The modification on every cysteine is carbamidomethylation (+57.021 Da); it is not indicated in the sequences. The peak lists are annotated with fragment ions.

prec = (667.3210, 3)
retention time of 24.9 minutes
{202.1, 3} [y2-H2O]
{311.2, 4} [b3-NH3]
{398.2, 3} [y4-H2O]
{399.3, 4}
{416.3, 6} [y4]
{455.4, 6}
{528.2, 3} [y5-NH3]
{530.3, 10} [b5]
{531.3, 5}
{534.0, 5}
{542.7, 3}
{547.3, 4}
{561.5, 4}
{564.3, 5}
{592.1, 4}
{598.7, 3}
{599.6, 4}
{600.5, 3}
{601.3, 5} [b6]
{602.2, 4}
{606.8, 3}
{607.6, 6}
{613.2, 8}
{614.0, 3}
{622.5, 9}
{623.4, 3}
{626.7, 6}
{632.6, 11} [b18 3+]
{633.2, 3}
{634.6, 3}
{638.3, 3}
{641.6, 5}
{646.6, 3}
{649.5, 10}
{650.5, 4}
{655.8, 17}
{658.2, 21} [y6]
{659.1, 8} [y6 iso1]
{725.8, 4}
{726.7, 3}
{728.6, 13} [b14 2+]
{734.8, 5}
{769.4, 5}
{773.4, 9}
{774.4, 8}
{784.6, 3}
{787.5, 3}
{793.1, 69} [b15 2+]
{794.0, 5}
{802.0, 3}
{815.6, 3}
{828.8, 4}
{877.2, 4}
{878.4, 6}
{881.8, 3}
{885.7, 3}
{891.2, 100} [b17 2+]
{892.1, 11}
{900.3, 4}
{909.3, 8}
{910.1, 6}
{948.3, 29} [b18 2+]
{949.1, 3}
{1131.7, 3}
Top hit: KAKDSAADEPAEELEPVNS, 0.99
Molecular formula: C83H134N22O35
Precursor error: +1.5 ppm
Protein's organism: Bacillus subtilis

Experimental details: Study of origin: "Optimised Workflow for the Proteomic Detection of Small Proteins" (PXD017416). The sample was sourced from Bacillus subtilis subsp. subtilis str. 168. Experimental condition: strain: 168 trp+; material: cells (intracellular proteins); extract: Arg-C digest; method: LTQ Orbitrap Elite, CID. Fragmentation by CID. Fragment masses are of low resolution, good to about 0.5 m/z.